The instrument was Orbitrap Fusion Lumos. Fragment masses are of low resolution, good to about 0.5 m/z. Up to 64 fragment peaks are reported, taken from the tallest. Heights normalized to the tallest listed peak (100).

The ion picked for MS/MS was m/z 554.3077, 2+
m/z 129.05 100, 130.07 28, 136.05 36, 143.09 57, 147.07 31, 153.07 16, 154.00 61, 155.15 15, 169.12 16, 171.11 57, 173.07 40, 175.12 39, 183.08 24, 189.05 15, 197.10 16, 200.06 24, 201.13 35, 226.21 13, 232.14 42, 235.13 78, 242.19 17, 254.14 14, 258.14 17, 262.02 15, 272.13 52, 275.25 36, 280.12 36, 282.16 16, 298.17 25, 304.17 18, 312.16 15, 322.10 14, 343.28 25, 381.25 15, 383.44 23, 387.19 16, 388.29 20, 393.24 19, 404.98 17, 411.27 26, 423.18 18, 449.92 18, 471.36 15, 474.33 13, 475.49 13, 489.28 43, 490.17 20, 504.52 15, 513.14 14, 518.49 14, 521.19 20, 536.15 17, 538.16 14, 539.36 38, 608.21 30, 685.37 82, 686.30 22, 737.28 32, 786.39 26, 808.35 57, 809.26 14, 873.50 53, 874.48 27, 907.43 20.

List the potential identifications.
SM(+15.99)STPVTLKK - 99%

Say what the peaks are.
- 147.07: y1
- 275.25: y2
- 388.29: y3
- 489.28: y4
- 685.37: y6
- 343.28: y6++
- 786.39: y7
- 873.50: y8
- 235.13: b2
- 322.10: b3
- 423.18: b4
- 129.05: y1-H2O
- 258.14: y2-NH3
- 471.36: y4-H2O
- 304.17: b3-H2O
- 404.98: b4-H2O
- 686.30: y6 M+1
- 874.48: y8 M+1

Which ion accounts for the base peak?
m/z 129.05: y1-H2O, the last residue (K), charge 1+ after loss of water.

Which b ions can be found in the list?
b2, b3 and b4.

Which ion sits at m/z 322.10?
At m/z 322.10: b3, corresponding to the first 3 residues (SMS), charge 1+.

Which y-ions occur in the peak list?
y1, y2, y3, y4, y6, y7 and y8.